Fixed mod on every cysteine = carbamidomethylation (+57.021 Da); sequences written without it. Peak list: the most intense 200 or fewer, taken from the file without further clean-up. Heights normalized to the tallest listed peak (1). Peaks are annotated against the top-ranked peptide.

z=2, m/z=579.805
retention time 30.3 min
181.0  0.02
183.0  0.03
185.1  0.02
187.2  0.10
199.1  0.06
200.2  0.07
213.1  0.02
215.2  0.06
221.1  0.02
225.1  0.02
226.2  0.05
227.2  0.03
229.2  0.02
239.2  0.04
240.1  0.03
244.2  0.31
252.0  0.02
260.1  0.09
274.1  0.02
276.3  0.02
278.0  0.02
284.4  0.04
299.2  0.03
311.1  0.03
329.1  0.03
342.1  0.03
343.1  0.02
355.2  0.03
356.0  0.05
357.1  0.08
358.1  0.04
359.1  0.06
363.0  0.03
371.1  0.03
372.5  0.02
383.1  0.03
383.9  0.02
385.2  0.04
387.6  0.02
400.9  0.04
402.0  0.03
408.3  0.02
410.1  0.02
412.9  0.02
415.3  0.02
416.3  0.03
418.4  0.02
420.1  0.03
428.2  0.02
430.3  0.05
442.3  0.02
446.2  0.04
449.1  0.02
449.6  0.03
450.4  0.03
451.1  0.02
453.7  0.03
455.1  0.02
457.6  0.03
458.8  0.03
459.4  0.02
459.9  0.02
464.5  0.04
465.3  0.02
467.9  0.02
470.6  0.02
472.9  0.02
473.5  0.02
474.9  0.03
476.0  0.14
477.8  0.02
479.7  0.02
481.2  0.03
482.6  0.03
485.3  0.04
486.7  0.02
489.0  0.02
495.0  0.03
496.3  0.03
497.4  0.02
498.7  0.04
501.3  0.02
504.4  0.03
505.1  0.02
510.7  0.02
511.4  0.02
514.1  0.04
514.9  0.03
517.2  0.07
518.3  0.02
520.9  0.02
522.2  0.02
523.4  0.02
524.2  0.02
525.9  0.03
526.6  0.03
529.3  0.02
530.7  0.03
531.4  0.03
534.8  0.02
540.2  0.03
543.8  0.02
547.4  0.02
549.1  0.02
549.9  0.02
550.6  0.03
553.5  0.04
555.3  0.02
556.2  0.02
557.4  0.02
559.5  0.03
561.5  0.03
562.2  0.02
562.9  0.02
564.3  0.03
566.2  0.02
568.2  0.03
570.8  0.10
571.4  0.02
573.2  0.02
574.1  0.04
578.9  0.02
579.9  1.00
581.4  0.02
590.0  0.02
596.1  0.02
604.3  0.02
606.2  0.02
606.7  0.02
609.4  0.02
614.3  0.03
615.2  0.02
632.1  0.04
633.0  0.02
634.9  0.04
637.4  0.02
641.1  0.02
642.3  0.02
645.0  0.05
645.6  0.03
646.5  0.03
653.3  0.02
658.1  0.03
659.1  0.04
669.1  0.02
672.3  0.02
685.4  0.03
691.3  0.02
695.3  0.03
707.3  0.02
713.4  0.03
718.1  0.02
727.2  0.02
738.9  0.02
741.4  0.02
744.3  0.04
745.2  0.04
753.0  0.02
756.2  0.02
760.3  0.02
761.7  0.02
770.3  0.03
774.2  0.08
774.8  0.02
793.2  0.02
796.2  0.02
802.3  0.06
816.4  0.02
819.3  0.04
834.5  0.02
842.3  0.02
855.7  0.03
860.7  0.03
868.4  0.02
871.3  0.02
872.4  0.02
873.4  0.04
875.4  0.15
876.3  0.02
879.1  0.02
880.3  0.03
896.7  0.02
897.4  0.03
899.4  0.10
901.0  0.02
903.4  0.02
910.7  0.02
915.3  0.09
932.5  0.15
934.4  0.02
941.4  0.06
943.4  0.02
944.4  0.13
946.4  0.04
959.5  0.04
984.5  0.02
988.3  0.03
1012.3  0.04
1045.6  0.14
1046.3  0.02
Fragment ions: y2 at 244.2; y3 at 359.1; y4 at 446.2; y5 at 517.2; y7 at 774.2; y8 at 875.4; y9 at 988.3; y10 at 1045.6; b4 at 385.2; b5 at 514.1; b7 at 713.4; b9 at 915.3; b10 at 1012.3; b7-H2O at 695.3; b9-H2O at 897.4; parent-H2O²⁺ at 570.8; y5 iso1 at 518.3; y8 iso1 at 876.3
Possible peptides:
1. LGLTEQASDPK - 99%
Modified residues: none; Chemical formula: C49H83N13O19; Theoretical neutral mass: 1157.5928 Da; Backbone bonds with an ion: 10 of 10; Protein: Telomeric repeat-binding factor 2-interacting protein 1 (Terf2ip, Q91VL8); Taxon: Mus musculus

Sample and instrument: Species: Mus musculus. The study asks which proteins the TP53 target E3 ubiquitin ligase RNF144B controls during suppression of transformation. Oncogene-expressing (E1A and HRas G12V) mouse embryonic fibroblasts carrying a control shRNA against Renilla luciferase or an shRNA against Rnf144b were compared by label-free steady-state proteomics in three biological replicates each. Experimental condition: material: oncogene-expressing (E1A, HRas G12V) mouse embryonic fibroblasts; genotype: Rnf144b knockdown (shRNA); medium: DMEM with 10% FBS. Protein cleavage by trypsin. Fragmentation was carried out by HCD, with Orbitrap Eclipse as the instrument. Low-resolution MS/MS; allow 0.5 m/z on fragment masses.